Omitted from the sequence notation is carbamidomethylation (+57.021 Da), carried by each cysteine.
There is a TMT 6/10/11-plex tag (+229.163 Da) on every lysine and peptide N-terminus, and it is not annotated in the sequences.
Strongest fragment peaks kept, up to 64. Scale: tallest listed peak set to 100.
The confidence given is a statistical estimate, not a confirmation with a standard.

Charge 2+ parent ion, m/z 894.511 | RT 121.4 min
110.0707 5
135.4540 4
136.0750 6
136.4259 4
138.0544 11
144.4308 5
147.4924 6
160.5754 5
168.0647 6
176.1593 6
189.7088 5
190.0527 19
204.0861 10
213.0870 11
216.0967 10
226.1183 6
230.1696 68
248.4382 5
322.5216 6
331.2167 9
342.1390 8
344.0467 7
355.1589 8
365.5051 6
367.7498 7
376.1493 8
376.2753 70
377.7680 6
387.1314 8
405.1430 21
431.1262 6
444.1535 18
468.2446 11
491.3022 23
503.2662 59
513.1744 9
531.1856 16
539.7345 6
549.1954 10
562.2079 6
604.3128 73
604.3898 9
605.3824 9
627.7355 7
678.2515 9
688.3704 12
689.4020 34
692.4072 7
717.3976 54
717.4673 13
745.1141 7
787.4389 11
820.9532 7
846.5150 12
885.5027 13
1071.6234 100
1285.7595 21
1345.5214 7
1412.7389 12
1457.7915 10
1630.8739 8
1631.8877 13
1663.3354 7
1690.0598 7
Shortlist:
1) TGDTIPQELLDK	0.99
Modifications: only the fixed ones
Calculated mass: 1787.0082 Da
Matched intensity: 62%
Backbone bonds with an ion: 9 of 11
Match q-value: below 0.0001
Measured neutral mass: 1787.007 Da
Residues the ladder does not order: G2-D3, P6-Q7
Interpreted peaks:
y7 1071.6234
b4 604.3128
y1 376.2753
tag ion 230.1696
b3 503.2662
b5 717.3976
a5 689.4020
y2 491.3022
y9 1285.7595
y4 717.4673
parent-H2O^2 885.5027
y5 846.5150
b11 1412.7389
int IPQE 468.2446
y11 1457.7915
y3 604.3898
b1 331.2167
int PQE 355.1589
int PQ 226.1183

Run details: The origin of the sample is Felis catus. The sample: material: kidney cortex. Proteolysis was carried out with trypsin. The instrument used was Orbitrap Fusion Lumos.